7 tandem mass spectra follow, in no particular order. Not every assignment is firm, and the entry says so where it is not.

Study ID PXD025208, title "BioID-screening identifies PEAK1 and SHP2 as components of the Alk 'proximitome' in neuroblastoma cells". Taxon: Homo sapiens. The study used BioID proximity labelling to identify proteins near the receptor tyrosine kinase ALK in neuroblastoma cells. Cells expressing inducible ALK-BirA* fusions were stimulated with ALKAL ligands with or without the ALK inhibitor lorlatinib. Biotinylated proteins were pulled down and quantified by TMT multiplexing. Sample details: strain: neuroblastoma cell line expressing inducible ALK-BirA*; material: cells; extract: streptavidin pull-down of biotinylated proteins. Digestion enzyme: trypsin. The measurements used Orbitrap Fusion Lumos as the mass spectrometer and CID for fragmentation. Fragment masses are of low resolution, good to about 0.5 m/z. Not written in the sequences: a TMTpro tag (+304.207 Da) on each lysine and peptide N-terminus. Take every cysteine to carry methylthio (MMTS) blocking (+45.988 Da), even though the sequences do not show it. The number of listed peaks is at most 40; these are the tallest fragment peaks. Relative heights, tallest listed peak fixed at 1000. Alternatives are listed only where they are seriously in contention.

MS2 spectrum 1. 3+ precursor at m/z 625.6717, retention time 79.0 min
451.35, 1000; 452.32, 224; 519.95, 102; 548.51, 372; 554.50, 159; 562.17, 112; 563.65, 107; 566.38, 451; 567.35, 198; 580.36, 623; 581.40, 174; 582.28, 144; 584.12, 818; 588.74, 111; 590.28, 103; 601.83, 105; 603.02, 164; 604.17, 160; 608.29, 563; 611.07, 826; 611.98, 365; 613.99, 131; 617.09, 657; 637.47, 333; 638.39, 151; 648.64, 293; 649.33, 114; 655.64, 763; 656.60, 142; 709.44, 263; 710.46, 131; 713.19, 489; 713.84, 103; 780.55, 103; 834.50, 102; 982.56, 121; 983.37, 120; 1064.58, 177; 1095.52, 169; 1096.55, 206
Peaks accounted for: 451.35 y1 +K, 580.36 y2 +E, 709.44 y3 +E, 1095.52 y7, 548.51 y7 2+, 780.55 b4, 982.56 b6 +TT, 584.12 b8 2+ +SP, 648.64 b9 2+ +E, 713.19 b10 2+ +E, 452.32 y1 isotope, 581.40 y2 isotope, 710.46 y3 isotope
Peptide candidates:
#1 TLNM[+15.9949]TTSPEEK [0.50]

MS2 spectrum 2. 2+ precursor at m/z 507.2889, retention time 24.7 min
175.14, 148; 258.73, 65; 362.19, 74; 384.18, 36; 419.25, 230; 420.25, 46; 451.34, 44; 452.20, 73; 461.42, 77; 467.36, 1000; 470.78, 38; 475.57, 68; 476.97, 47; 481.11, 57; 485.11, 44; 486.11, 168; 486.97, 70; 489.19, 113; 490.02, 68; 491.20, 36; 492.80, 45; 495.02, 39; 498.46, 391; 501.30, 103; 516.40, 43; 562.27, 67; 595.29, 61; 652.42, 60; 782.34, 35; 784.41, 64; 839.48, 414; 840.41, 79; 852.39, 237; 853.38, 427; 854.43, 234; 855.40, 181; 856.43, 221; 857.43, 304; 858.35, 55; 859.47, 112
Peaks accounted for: 175.14 y1 +R, 652.42 y6, 362.19 b1 +G, 419.25 b2 +G, 516.40 b3 +P, 839.48 b6 +PPE, 384.18 y3-NH3, 498.46 prec-H2O 2+, 420.25 b2 isotope, 840.41 b6 isotope
Peptide candidates:
#1 GGPPPER [0.55]

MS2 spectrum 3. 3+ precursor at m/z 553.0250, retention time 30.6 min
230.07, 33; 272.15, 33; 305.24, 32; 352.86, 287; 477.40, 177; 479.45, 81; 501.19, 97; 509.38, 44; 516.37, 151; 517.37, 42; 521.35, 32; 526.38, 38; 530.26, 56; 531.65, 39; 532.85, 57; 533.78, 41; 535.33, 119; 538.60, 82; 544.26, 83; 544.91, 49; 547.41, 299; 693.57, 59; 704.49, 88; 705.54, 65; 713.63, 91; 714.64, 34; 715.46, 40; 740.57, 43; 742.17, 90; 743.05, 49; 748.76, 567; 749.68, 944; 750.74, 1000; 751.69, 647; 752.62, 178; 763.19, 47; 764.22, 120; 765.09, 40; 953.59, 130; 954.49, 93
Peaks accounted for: no ion series assigned
Peptide candidates: no peptide assigned

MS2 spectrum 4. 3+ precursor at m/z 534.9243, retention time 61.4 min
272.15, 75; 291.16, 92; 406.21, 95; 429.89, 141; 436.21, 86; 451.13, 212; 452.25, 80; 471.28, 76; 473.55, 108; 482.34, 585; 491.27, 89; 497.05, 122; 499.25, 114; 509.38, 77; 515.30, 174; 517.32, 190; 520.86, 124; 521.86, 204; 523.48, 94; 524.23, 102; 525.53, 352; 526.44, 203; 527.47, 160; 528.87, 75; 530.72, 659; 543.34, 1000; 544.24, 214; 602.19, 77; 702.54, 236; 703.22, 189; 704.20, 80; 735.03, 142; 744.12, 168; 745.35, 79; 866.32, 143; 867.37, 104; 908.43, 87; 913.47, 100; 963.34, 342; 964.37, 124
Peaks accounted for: 471.28 y3 +CFR, 602.19 y4 +M, 703.22 y5 +T, 866.32 y6 +Y, 963.34 y7 +P, 482.34 y7 2+, 530.72 y8 2+ +P, 406.21 b1 +T, 543.34 b2 +H, 272.15 b2 2+, 451.13 b5 2+ +PPY, 521.86 y8-H2O 2+, 515.30 a2, 528.87 prec-H2O 3+, 544.24 b2 isotope, 704.20 y5 isotope, 964.37 y7 isotope
Peptide candidates:
#1 THPPYTMCFR [0.95]

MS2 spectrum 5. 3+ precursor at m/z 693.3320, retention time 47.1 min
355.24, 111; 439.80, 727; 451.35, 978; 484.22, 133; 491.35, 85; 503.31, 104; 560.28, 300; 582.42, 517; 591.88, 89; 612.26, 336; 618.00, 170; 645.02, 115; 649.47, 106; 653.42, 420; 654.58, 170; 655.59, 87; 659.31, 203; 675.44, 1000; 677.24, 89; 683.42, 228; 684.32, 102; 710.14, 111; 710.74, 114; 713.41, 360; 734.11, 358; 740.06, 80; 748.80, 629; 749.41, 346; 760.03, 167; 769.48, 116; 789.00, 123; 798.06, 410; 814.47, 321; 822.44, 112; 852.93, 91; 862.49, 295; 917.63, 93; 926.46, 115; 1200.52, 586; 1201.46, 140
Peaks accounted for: no ion series assigned
Peptide candidates: no reliable match

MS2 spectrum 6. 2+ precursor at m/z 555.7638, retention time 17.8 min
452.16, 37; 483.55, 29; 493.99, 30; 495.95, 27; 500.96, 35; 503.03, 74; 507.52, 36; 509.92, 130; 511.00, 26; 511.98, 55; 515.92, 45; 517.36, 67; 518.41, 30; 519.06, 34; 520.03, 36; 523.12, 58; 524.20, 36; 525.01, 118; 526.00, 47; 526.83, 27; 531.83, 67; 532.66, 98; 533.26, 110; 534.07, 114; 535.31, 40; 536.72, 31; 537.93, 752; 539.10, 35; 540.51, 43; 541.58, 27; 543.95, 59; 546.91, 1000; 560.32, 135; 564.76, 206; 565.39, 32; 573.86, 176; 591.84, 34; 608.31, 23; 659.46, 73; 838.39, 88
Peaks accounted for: no ion series assigned
Peptide candidates: unassigned

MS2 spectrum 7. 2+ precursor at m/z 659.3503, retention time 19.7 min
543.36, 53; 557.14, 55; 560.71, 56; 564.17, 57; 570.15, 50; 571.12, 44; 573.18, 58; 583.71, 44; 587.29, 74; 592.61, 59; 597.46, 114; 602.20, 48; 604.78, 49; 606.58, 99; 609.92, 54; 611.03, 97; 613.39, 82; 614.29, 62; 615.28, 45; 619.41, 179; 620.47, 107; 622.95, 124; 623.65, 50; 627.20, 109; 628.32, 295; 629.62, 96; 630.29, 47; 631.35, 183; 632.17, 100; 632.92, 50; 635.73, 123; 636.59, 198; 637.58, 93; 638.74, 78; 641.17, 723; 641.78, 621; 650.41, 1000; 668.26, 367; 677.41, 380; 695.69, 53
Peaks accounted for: no ion series assigned
Peptide candidates: not identified